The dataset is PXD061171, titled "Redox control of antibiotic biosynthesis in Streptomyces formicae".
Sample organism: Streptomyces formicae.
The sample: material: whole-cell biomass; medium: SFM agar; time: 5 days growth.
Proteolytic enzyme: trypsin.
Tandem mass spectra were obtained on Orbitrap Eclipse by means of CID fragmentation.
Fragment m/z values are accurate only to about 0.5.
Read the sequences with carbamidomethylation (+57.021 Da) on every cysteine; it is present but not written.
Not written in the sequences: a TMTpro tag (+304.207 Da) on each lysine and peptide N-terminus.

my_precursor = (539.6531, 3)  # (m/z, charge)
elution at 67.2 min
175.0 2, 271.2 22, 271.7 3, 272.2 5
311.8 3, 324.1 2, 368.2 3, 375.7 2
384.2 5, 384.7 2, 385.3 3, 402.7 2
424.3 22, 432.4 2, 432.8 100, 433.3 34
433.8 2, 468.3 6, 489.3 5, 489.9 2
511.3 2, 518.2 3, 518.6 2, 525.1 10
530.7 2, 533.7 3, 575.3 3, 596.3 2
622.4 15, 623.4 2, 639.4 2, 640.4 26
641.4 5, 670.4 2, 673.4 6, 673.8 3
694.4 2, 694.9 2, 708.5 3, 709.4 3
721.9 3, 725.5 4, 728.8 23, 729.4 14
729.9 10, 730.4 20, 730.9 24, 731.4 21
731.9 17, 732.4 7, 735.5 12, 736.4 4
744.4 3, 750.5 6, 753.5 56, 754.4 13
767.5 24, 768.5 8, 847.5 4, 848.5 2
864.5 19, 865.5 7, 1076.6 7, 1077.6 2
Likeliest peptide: YATLPPELRPR - 0.65; else YATIPPELRPR - 0.30
Interpreted peaks under the best match:
432.8	y7++
753.5	b4
640.4	b3
767.5	y6
271.2	y4++
864.5	y7
622.4	b3-H2O
754.4	b4 13C
735.5	b4-H2O
768.5	y6 13C
865.5	y7 13C
1076.6	b7
468.3	b1
673.4	b9++
750.5	y6-NH3
489.3	y8++
641.4	b3 13C
847.5	y7-NH3
725.5	a4
736.4	b4-H2O 13C
721.9	b10++
575.3	y10++
670.4	y5
848.5	y7-NH3 13C
623.4	b3-H2O 13C
1077.6	b7 13C
511.3	a2